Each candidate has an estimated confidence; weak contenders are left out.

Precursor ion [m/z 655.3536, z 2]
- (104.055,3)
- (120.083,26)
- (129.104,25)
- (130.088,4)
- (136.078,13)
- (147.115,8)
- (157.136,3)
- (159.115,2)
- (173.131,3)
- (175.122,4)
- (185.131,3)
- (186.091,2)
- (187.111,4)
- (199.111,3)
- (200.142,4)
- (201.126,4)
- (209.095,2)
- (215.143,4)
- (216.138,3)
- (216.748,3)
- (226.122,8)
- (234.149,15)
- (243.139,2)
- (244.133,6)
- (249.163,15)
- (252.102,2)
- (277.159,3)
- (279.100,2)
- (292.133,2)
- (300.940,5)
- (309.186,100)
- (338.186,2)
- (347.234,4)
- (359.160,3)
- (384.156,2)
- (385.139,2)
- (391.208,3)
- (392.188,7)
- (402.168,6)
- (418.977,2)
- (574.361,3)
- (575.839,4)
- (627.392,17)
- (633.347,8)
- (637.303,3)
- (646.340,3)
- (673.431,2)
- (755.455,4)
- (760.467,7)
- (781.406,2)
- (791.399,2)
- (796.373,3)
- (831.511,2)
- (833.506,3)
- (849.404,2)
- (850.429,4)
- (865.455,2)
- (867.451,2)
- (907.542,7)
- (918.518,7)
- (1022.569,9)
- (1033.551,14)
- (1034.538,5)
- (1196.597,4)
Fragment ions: {"y5": 627.392, "a2": 249.163, "y8": 1033.551, "imm(Y)": 136.078, "b3": 392.188, "y7": 918.518, "y6": 755.455, "y1": 175.122, "b2": 277.159}
First choice: IYDYQPEILR
Assignment confidence: 0.99
Modifications: none
Elemental formula: C61H92N14O18
Mass error: +16.2 ppm
Explained intensity: 20%
Residues whose order the peaks leave open: I1-Y2, P6-L9

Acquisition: Experimental condition: material: bacterial cells; medium: meat simulation medium; time: exponential growth phase. Enzyme: trypsin. Acquisition: HCD on Q Exactive HF-X.